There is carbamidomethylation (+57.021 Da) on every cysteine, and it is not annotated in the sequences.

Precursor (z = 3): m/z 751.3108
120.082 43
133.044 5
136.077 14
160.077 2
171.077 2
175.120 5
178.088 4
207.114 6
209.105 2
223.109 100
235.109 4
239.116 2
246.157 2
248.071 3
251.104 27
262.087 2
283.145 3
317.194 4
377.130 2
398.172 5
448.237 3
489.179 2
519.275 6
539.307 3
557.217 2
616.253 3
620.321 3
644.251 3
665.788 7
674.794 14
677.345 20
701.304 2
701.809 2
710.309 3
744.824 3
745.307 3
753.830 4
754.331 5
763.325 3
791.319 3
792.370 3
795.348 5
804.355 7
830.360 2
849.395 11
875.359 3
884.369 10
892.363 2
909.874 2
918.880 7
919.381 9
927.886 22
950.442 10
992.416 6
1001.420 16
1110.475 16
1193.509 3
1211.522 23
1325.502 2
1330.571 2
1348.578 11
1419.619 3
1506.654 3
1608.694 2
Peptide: SYFSCTSAHTCTGDGTAMAAR, probability 0.99
Molecular formula: C90H138N28O34S3
Precursor error: +0.6 ppm
Share of listed intensity explained: 92%
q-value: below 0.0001
Measured neutral mass: 2250.911 Da
Stretches of unproven order: S1-Y2
Marked peaks:
* 175.120 = y1
* 246.157 = y2
* 317.194 = y3
* 448.237 = y4
* 519.275 = y5
* 620.321 = y6
* 677.345 = y7
* 792.370 = y8
* 849.395 = y9
* 950.442 = y10
* 1110.475 = y11
* 1211.522 = y12
* 1348.578 = y13
* 674.794 = y13++
* 1419.619 = y14
* 710.309 = y14++
* 1506.654 = y15
* 753.830 = y15++
* 804.355 = y16++
* 884.369 = y17++
* 927.886 = y18++
* 1001.420 = y19++
* 251.104 = b2
* 398.172 = b3
* 1193.509 = y12-H2O
* 1330.571 = y13-H2O
* 665.788 = y13-H2O++
* 701.304 = y14-H2O++
* 744.824 = y15-H2O++
* 795.348 = y16-H2O++
* 875.359 = y17-H2O++
* 918.880 = y18-H2O++
* 992.416 = y19-H2O++
* 223.109 = a2
* 745.307 = precursor-H2O+++
* 207.114 = internal FS-CO
* 209.105 = internal AH
* 235.109 = internal FS
* 239.116 = internal HT
* 248.071 = internal SC
* 262.087 = internal CT
* 120.082 = imm(F)
* 133.044 = imm(C(cam))
* 136.077 = imm(Y)
* 701.809 = y14-H2O++ isotope
* 754.331 = y15++ isotope
* 919.381 = y18-H2O++ isotope

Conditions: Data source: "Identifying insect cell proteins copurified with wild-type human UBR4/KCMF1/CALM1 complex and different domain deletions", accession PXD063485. organism=Trichoplusia ni. Human UBR4/KCMF1/CALM1 E4 ubiquitin ligase complexes (wild type and deletions of the KCMF1 ZZ-DZB domain, the UBR4 BS2 domain or the UBR4 UBL domain) were purified from insect cells. LC-MS identified insect proteins that copurify with the complexes, looking for proteins lost on domain deletion. Digests with three proteases were used to map the native N-termini of the copurified proteins. Each run is a combined search result covering several complex variants. Experimental condition: strain: High Five cells; material: purified recombinant human UBR4/KCMF1/CALM1 complex with copurified insect proteins; extract: HisTrap affinity and size-exclusion purification. Enzyme used for proteolysis: trypsin. Spectra were recorded on Orbitrap Exploris 480 using HCD fragmentation.